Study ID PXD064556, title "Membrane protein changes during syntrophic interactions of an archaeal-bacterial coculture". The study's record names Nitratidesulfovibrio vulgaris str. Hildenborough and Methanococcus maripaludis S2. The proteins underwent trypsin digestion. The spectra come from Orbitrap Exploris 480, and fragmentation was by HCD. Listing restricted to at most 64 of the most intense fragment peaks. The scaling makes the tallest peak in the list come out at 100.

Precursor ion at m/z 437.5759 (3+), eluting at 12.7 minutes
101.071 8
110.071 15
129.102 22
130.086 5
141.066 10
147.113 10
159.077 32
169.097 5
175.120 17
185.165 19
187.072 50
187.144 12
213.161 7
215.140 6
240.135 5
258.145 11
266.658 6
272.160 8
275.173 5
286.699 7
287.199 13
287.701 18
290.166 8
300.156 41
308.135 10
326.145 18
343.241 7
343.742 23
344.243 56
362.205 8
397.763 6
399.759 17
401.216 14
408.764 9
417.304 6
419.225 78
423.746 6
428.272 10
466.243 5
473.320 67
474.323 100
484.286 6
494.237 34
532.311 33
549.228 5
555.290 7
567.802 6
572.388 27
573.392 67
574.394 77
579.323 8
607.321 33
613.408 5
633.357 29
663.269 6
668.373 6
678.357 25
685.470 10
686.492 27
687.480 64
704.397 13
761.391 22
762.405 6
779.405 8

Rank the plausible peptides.
1) TSHPAIATLGSQK	99%

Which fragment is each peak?
y1 (147.11); y2 (275.17); y3 (362.21); y4 (419.23); y5 (532.31); y5(2+) (266.66); y6 (633.36); y7 (704.40); b3 (326.15); b5 (494.24); b6 (607.32); b7 (678.36); b8 (779.41); y1-18 (129.10); y1-17 (130.09); y2-17 (258.15); y4-18 (401.22); y10-18(2+) (484.29); b3-18 (308.14); b8-18 (761.39); a5 (466.24); a6 (579.32); internal TLG (272.16); immonium Q (101.07); immonium H (110.07)

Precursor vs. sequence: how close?
Since the calculated m/z is 437.5736, the error works out to +5.2 ppm.